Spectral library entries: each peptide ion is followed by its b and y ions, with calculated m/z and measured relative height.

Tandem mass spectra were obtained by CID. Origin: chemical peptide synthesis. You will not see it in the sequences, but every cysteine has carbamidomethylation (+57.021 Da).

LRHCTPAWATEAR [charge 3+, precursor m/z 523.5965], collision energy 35
175.119	340 = y1
204.129	125 = b3^2+
238.627	191 = y4^2+
246.156	2223 = y2
270.192	446 = b2
274.145	123 = y5^2+
284.145	348 = b4^2+
334.668	2402 = b5^2+
367.185	1187 = y6^2+
375.199	824 = y3
383.195	490 = b6^2+
402.704	227 = y7^2+
407.251	758 = b3
418.713	5766 = b7^2+
451.230	7856 = y8^2+
476.246	4123 = y4
501.754	1499 = y9^2+
511.753	5727 = b8^2+
547.272	9999 = b9^2+
547.283	9999 = y5
567.282	379 = b4
581.769	184 = y10^2+
597.795	586 = b10^2+
650.299	1083 = y11^2+
662.317	2486 = b11^2+
668.330	4753 = b5
728.349	181 = y12^2+
733.363	4201 = y6
804.400	704 = y7
836.420	1833 = b7
901.453	2198 = y8
1002.500	100 = y9
1022.499	143 = b8
1093.536	65 = b9
1162.531	22 = y10

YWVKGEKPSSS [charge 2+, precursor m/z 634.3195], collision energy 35
193.082	90 = y2
253.134	36 = y5^2+
280.114	101 = y3
346.167	43 = y7^2+
350.150	7402 = b2
377.167	2573 = y4
382.192	92 = b6^2+
410.214	627 = y8^2+
446.240	283 = b7^2+
449.218	2019 = b3
459.748	1974 = y9^2+
494.766	389 = b8^2+
505.262	1335 = y5
538.282	518 = b9^2+
552.788	1947 = y10^2+
577.313	649 = b4
581.798	2158 = b10^2+
691.326	9999 = y7
763.377	1660 = b6
819.421	7182 = y8
891.472	1799 = b7
918.489	5966 = y9
988.525	148 = b8
1075.557	166 = b9
1104.568	81 = y10
1162.589	24 = b10

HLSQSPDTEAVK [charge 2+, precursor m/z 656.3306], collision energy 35
246.181	87 = y2
251.150	3225 = b2
317.218	360 = y3
338.182	342 = b3
383.180	7 = b7^2+
433.704	69 = b8^2+
446.261	73 = y4
466.241	332 = b4
487.743	76 = y9^2+
531.259	93 = y10^2+
533.744	649 = b10^2+
547.309	1432 = y5
553.273	591 = b5
583.278	168 = b11^2+
587.801	223 = y11^2+
650.326	34 = b6
662.336	56 = y6
759.388	1317 = y7
765.353	1282 = b7
846.420	1277 = y8
866.400	115 = b8
974.479	852 = y9
995.443	411 = b9
1061.511	9999 = y10
1066.480	649 = b10
1165.548	976 = b11
1174.595	922 = y11

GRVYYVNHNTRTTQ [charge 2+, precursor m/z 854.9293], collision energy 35
248.124	70 = y2
313.198	1321 = b3
349.172	317 = y3
429.215	125 = y7^2+
476.262	1235 = b4
486.236	648 = y8^2+
495.251	782 = b8^2+
505.273	1514 = y4
535.771	256 = y9^2+
552.273	2077 = b9^2+
602.797	2090 = b10^2+
606.321	2964 = y5
617.302	854 = y10^2+
639.325	2800 = b5
680.847	6147 = b11^2+
698.834	2098 = y11^2+
720.363	5908 = y6
731.371	2066 = b12^2+
738.393	8539 = b6
748.368	2534 = y12^2+
781.895	9999 = b13^2+
826.419	1734 = y13^2+
857.422	279 = y7
971.465	8803 = y8
989.495	5873 = b8
1070.534	6098 = y9
1103.538	2488 = b9
1204.586	1213 = b10
1233.597	4543 = y10
1360.687	54 = b11
1396.660	4145 = y11
1495.729	3449 = y12

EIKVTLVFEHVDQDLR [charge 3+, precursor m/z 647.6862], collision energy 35
202.119	7 = y3^2+
243.134	89 = b2
266.148	15 = y4^2+
286.176	71 = b5^2+
288.203	3628 = y2
342.718	34 = b6^2+
371.229	103 = b3
373.196	48 = y6^2+
392.252	27 = b7^2+
403.230	91 = y3
441.725	599 = y7^2+
465.787	49 = b8^2+
470.297	151 = b4
530.308	144 = b9^2+
531.289	605 = y4
571.345	158 = b5
579.781	652 = y9^2+
598.837	338 = b10^2+
629.315	9999 = y10^2+
646.315	262 = y5
648.372	65 = b11^2+
684.429	116 = b6
685.857	817 = y11^2+
705.885	204 = b12^2+
736.381	2228 = y12^2+
745.384	626 = y6
783.497	613 = b7
785.915	1395 = y13^2+
827.428	2763 = b14^2+
849.962	668 = y14^2+
882.443	218 = y7
906.504	73 = y15^2+
930.566	47 = b8
1011.485	75 = y8
1059.609	90 = b9
1158.554	77 = y9
1196.667	34 = b10
1257.622	17 = y10
1295.736	11 = b11
1370.706	22 = y11
1410.763	16 = b12

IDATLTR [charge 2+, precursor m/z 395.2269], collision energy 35
175.119	168 = y1
229.118	3852 = b2
245.653	21 = y4^2+
276.167	752 = y2
281.171	92 = y5^2+
300.155	1005 = b3
389.251	1826 = y3
401.203	178 = b4
490.298	1472 = y4
514.287	328 = b5
561.336	9999 = y5
615.335	317 = b6
676.362	2096 = y6

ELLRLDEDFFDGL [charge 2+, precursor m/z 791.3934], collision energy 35
243.134	158 = b2
304.150	1147 = y3
356.218	68 = b3
435.240	39 = b7^2+
451.219	2549 = y4
492.753	53 = b8^2+
512.319	1114 = b4
566.288	1448 = b9^2+
598.287	2044 = y5
625.403	1590 = b5
639.822	1682 = b10^2+
670.330	547 = y11^2+
697.335	9999 = b11^2+
713.314	1940 = y6
725.846	4677 = b12^2+
740.430	2254 = b6
842.357	1075 = y7
869.473	3803 = b7
957.384	846 = y8
984.500	3457 = b8
1070.468	829 = y9
1131.568	8671 = b9
1226.569	721 = y10
1278.636	5864 = b10
1339.653	321 = y11
1393.663	1289 = b11
1450.685	536 = b12

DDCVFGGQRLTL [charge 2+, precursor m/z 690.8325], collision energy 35
231.061	124 = b2
233.150	590 = y2
344.211	203 = y6^2+
346.234	226 = y3
391.092	671 = b3
446.256	504 = y8^2+
490.160	910 = b4
502.335	1022 = y4
518.219	884 = b9^2+
574.761	1080 = b10^2+
575.805	1904 = y10^2+
625.285	9999 = b11^2+
630.393	754 = y5
633.319	4841 = y11^2+
637.229	1875 = b5
694.250	35 = b6
744.436	2210 = y7
751.272	361 = b7
879.330	592 = b8
891.505	3044 = y8
990.573	589 = y9
1035.431	835 = b9
1148.515	1711 = b10
1150.604	200 = y10
1249.563	206 = b11
1265.631	16 = y11

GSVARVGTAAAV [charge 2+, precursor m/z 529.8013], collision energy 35
189.123	550 = y2
244.129	100 = b3
260.160	351 = y3
315.166	216 = b4
331.198	224 = y4
364.706	12 = b8^2+
372.722	193 = y8^2+
400.225	287 = b9^2+
432.245	347 = y5
435.743	2387 = b10^2+
457.775	1019 = y10^2+
471.262	9999 = b11^2+
471.267	9999 = b5
489.267	353 = y6
501.291	15 = y11^2+
570.336	805 = b6
588.335	474 = y7
627.357	746 = b7
728.405	644 = b8
744.436	360 = y8
799.442	1506 = b9
815.473	560 = y9
870.479	2705 = b10
914.542	32 = y10
941.516	686 = b11

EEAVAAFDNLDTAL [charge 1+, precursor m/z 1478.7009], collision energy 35
419.214	4 = y4
429.198	37 = b4
500.235	83 = b5
532.298	11 = y5
571.272	232 = b6
646.341	135 = y6
718.341	544 = b7
761.368	179 = y7
833.368	594 = b8
908.436	864 = y8
947.411	640 = b9
979.473	889 = y9
1050.510	1077 = y10
1060.495	2741 = b10
1149.579	433 = y11
1175.521	2088 = b11
1220.616	364 = y12
1276.569	3366 = b12
1347.606	9999 = b13
1349.658	124 = y13

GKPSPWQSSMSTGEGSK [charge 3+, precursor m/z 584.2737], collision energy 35
186.124	1413 = b2
234.134	210 = b5^2+
234.145	210 = y2
239.119	70 = y5^2+
283.176	136 = b3
289.643	94 = y6^2+
291.166	491 = y3
327.174	231 = b6^2+
333.159	349 = y7^2+
370.208	808 = b4
391.203	1608 = b7^2+
398.679	531 = y8^2+
420.209	633 = y4
434.719	513 = b8^2+
442.195	862 = y9^2+
467.261	559 = b5
477.230	3308 = y5
478.235	2472 = b9^2+
485.711	1004 = y10^2+
543.755	3376 = b10^2+
549.740	645 = y11^2+
578.278	4108 = y6
637.795	979 = b12^2+
653.341	1129 = b6
665.310	9999 = y7
666.306	2514 = b13^2+
691.306	2127 = y13^2+
730.827	844 = b14^2+
734.822	336 = y14^2+
781.399	1166 = b7
783.349	9267 = y15^2+
796.351	3027 = y8
802.854	754 = b16^2+
847.396	160 = y16^2+
868.431	842 = b8
883.383	1972 = y9
955.463	479 = b9
970.415	2350 = y10
1086.504	343 = b10
1098.473	94 = y11
1173.536	106 = b11

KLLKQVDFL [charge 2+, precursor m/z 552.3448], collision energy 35
242.186	1038 = b2
279.170	4738 = y2
306.216	31 = b5^2+
355.270	3418 = b3
375.213	29 = y6^2+
394.197	541 = y3
413.263	1835 = b7^2+
431.755	180 = y7^2+
483.365	2293 = b4
486.797	9999 = b8^2+
488.297	227 = y8^2+
493.266	496 = y4
611.424	965 = b5
621.324	1048 = y5
710.492	4162 = b6
749.419	2544 = y6
825.519	7773 = b7
862.503	5185 = y7
972.588	1150 = b8
975.587	5239 = y8